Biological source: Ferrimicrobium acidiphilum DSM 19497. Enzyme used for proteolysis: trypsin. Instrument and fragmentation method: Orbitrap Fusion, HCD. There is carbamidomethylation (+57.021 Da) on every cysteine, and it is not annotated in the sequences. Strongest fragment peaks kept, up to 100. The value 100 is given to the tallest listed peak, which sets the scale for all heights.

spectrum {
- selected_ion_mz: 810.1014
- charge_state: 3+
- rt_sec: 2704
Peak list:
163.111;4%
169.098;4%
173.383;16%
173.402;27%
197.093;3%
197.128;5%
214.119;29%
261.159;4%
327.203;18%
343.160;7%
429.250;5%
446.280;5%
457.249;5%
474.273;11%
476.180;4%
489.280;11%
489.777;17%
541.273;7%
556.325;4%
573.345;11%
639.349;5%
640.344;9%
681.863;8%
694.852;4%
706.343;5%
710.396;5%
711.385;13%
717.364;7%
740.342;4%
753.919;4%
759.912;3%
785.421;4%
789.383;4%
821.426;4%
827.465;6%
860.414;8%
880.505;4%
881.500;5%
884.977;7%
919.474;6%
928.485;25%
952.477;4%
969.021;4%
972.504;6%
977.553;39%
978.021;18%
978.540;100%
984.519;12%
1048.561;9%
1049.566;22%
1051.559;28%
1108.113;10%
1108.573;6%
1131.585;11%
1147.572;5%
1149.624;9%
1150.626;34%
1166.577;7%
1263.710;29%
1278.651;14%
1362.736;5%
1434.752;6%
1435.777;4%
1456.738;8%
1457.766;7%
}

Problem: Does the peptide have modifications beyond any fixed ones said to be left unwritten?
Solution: Yes, the following: deamidation on Q21.

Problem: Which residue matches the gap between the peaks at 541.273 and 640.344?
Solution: gap=99.071; residue=valine (V); residue mass=99.068

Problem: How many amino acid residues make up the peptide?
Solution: Its length is 24 residues.

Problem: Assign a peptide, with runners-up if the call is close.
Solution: VNIFVSDFGSVLTAPAVAVGQ[Deamidated]AHK - strong

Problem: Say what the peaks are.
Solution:
169.10 internal AP
197.09 b2-NH3
214.12 b2
261.16 internal IF
327.20 b3
446.28 a4
457.25 b4-NH3
474.27 b4
489.78 y10++
541.27 y5
573.35 b5
640.34 y6
711.39 y7
753.92 y16++
827.47 y17++
881.50 y9
884.98 y18++
919.47 y19-H2O++
928.49 y19++
969.02 y20-H2O++
978.02 y20++
978.54 y10
1049.57 y11
1051.56 y21++
1108.11 y22++
1147.57 b11-H2O
1150.63 y12
1263.71 y13

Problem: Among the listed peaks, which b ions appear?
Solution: b2, b3, b4 and b5.

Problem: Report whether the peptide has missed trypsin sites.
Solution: No missed sites.

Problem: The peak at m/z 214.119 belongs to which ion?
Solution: The peak at m/z 214.119 is the ion b2, which here means the first 2 residues (VN), charge 1+.

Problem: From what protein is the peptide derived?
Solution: Leucine-specific-binding protein (livK, A0A0D8FQH3), residues 117 to 140.